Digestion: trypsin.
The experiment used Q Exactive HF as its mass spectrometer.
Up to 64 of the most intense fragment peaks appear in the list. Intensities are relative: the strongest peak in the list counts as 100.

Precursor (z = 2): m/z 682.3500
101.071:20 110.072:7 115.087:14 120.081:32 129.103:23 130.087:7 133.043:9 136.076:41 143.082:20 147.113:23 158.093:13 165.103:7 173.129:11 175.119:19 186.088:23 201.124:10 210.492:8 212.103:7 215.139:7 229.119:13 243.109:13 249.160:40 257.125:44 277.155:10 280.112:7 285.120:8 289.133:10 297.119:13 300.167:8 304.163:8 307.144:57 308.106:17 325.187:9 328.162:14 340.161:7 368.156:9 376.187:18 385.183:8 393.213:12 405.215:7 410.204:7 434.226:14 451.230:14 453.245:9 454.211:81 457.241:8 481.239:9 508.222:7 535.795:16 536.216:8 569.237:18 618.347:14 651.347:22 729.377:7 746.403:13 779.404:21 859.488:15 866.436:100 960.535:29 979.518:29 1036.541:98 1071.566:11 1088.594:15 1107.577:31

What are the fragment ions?
175.119  y1 +R
304.163  y2 +E
451.230  y3 +F
651.347  y5 +SL
779.404  y6 +Q
866.436  y7 +S
979.518  y8 +L
1036.541  y9 +G
1107.577  y10 +A
143.082  b2 +AA
257.125  b3 +N
328.162  b4 +A
385.183  b5 +G
158.093  y1-NH3
368.156  b5-NH3
481.239  b6-NH3
115.087  a2
300.167  a4
173.129  internal LS-CO
186.088  internal AN
201.124  internal LS
243.109  internal NAG
101.071  imm(Q)
120.081  imm(F)

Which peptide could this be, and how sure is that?
1) AANAGLSQSLFER, 99%

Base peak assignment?
For m/z 866.436, the assignment is y7: the last 7 residues (SQSLFER), charge 1+.

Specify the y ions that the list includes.
y1, y2, y3, y5, y6, y7, y8, y9 and y10.

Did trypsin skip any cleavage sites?
No missed sites.